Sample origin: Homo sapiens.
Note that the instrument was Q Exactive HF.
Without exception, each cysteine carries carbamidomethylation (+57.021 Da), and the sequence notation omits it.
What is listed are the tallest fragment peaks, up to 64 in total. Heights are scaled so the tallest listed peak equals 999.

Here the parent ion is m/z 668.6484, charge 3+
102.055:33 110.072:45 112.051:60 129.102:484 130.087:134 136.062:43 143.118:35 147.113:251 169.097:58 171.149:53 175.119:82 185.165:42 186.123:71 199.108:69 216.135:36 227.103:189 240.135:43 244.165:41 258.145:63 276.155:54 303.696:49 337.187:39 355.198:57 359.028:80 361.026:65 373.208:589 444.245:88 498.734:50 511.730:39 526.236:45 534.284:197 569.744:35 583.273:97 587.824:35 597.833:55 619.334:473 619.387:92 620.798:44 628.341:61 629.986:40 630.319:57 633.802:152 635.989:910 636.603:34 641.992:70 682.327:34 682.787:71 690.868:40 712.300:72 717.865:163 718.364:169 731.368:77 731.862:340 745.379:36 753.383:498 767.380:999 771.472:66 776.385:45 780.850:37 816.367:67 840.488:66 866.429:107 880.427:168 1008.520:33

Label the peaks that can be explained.
| m/z | ion |
|---|---|
| 767.380 | b17-H3PO4(2+) |
| 635.989 | precursor-H3PO4(3+) |
| 373.208 | y3 |
| 129.102 | y1-H2O |
| 731.862 | b16-H3PO4(2+) |
| 147.113 | y1 |
| 227.103 | int. PE |
| 880.427 | b19-H3PO4(2+) |
| 633.802 | b14-H3PO4(2+) |
| 130.087 | y1-NH3 |
| 444.245 | y4 |
| 712.300 | b7-H3PO4 |
| 682.787 | b14(2+) |
| 199.108 | int. PE-CO |
| 816.367 | b17(2+) |
| 258.145 | y2-H2O |
| 169.097 | int. AP |
| 355.198 | y3-H2O |
| 597.833 | y13(2+) |
| 276.155 | y2 |
| 498.734 | b10-H3PO4(2+) |
| 526.236 | b5-H3PO4 |
| 240.135 | int. AAP |
| 690.868 | y15(2+) |
| 780.850 | b16(2+) |
| 682.327 | b15-H3PO4(2+) |
| 102.055 | E immonium |

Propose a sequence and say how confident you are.
ANS[+79.9663]RDGEAGRAGAAPVAPEK
Assignment confidence: 99%
Also possible: none

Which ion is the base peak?
For m/z 767.380, the assignment is b17-H3PO4(2+): the first 17 residues (ANSRDGEAGRAGAAPVA), charge 2+ after loss of phosphoric acid.

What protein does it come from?
Rho guanine nucleotide exchange factor 2 (ARHGEF2, Q92974), residues 780 to 799.

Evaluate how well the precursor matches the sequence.
We calculate m/z 668.6480, so the error is +0.6 ppm.